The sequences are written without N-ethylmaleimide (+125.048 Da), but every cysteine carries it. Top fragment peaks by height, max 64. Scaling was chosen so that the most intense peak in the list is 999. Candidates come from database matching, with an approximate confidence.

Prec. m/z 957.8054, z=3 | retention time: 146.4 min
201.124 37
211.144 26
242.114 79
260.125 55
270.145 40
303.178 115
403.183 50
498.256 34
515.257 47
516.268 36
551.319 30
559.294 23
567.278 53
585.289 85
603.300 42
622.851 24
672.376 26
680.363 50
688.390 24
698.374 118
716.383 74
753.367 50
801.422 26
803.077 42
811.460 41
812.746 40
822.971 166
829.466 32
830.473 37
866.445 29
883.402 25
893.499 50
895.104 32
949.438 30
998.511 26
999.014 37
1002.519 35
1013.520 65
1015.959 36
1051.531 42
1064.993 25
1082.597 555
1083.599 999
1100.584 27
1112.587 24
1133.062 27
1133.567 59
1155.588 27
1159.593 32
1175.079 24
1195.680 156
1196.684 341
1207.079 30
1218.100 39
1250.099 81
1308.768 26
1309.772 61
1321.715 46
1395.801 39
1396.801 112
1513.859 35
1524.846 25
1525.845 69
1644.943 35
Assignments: 303.178 is y2; 1250.099 is y20(2+); 242.114 is b3-18; 1013.520 is y8; 1133.567 is y18(2+) isotope; 260.125 is b3; 753.367 is y6; 515.257 is y4; 1051.531 is y17(2+); 1218.100 is y20-64(2+); 498.256 is y8-18(2+); 895.104 is y22(3+); 866.445 is y7; 1133.062 is y18(2+); 1112.587 is y9
First choice: STAISM[+15.9949]YFEVEEKDLVFITHPDQR
How sure: fairly confident
Lower-ranked matches: none
Molecular formula: C128H195N31O42S
Mass error: +5.1 ppm
Share of listed intensity explained: 16%
Source protein: Eukaryotic translation elongation factor 2 (eEF2, P13060)
Residues: 72-95
Organism: Drosophila melanogaster
Measured neutral mass: 2870.394 Da
Residues whose order the peaks leave open: S1-T2, S5-M6, F8-L15, T19-H20, P21-D22, Q23-R24

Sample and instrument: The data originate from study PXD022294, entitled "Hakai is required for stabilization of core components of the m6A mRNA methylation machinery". In terms of species, the sample is from Drosophila melanogaster. Experimental condition: strain: S2R+; material: cells; silac mix: Hakai knockdown (heavy) vs lacZ control knockdown (light), forward. Protein digestion was performed with trypsin. Tandem mass spectra were obtained on Q Exactive Plus by means of HCD fragmentation.